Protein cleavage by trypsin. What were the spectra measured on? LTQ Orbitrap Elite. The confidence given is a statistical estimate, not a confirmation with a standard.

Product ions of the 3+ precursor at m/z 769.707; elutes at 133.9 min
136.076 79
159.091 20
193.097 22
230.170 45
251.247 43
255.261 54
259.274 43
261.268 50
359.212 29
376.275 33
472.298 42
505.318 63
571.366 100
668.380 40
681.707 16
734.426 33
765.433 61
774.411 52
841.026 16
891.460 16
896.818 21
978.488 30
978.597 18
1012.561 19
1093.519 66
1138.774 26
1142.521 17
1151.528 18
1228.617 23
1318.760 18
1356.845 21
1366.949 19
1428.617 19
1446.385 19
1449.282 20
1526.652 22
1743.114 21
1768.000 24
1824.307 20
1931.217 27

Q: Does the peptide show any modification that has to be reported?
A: The answer is yes: a TMT 6/10/11-plex tag on the N-terminus and a TMT 6/10/11-plex tag on K15.

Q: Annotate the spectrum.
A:
376.275	y1
505.318	y2
668.380	y3
765.433	y4
359.212	b1
472.298	b2
571.366	b3
734.426	b4
978.488	b6
1093.519	b7
1428.617	b10
136.076	imm. Y
230.170	whole tag

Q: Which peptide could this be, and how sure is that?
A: (tmt)-EIVYEDDYGDNPYEK(tmt)
Confidence: 99%

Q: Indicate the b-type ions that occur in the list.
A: b1, b2, b3, b4, b6, b7 and b10.

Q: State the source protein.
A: Receptor-interacting serine/threonine-protein kinase 5 (MGAL_10B022199, A0A8B6D3Z5), residues 202 to 216.

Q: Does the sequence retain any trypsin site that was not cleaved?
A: There are none.